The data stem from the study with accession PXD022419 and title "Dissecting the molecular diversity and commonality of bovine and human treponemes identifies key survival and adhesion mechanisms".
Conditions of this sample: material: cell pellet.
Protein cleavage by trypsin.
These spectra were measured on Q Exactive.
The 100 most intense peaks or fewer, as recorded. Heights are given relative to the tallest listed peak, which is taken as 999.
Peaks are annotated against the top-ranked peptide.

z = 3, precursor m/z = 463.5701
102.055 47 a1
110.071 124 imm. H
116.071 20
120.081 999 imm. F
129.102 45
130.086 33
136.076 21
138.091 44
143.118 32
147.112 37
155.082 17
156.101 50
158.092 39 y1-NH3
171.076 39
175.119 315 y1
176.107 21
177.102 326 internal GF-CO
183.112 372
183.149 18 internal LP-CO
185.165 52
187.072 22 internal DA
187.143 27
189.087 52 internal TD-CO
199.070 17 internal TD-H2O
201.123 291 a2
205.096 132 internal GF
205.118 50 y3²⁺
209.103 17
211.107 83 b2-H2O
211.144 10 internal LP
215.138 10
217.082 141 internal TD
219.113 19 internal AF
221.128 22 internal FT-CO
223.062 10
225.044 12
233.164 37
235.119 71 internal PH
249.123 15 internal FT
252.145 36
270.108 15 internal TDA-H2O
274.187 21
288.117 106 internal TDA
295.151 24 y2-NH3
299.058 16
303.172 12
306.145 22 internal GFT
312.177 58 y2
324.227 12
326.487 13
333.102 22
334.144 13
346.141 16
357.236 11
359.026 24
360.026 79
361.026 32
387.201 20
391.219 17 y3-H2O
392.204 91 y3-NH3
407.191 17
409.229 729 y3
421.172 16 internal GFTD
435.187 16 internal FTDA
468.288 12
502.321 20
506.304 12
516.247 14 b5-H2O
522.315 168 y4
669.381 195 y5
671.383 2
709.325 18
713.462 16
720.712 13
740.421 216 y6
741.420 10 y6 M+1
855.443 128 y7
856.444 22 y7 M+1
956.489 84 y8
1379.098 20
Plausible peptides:
#1 EVGFTDAFLPHR - 0.99
Modified residues: none; Monoisotopic mass: 1387.6884 Da; Error: +0.0 ppm; Explained intensity: 78%; Cleavages seen: 8 of 11; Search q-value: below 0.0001; Protein match: 4-alpha-glucanotransferase (HMPREF9195_01027, A0AA87NR54); Position in protein: 406-417; Precursor neutral mass: 1387.688 Da